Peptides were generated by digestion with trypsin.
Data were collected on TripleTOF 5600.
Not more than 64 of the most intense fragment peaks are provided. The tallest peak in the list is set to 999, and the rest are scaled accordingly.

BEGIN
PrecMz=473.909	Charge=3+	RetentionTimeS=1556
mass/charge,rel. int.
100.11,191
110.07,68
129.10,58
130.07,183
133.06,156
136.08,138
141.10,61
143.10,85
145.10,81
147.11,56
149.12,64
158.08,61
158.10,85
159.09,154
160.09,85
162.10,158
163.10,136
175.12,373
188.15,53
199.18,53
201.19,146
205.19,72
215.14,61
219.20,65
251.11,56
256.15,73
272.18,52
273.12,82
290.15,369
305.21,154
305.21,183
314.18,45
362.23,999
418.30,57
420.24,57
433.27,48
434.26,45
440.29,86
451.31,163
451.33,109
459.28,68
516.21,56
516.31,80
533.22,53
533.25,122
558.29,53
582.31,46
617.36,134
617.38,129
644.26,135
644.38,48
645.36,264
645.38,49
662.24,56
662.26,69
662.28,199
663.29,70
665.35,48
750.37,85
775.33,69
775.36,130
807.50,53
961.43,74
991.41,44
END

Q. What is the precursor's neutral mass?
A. It comes to 1418.705 Da, via (m/z − 1.00728) × 3.

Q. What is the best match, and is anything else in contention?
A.
1. [iTRAQ8plex]-GPWLEQDDR, 99%

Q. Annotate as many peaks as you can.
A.
158.10 → y1-NH3
159.09 → W immonium
175.12 → y1
273.12 → y2-NH3
290.15 → y2
305.21 → tag ion
362.23 → b1
459.28 → b2
516.21 → y4-NH3
533.22 → y4
617.38 → a3
644.26 → y5-H2O
645.36 → b3
662.28 → y5
775.36 → y6
961.43 → y7

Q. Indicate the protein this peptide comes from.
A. NADH dehydrogenase [ubiquinone] 1 alpha subcomplex subunit 10, mitochondrial (NDUFA10, A0ABI7X5N5), residues 281 to 289.

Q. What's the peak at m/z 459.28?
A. The peak at m/z 459.28 belongs to b2, i.e. the first 2 residues (GP), charge 1+.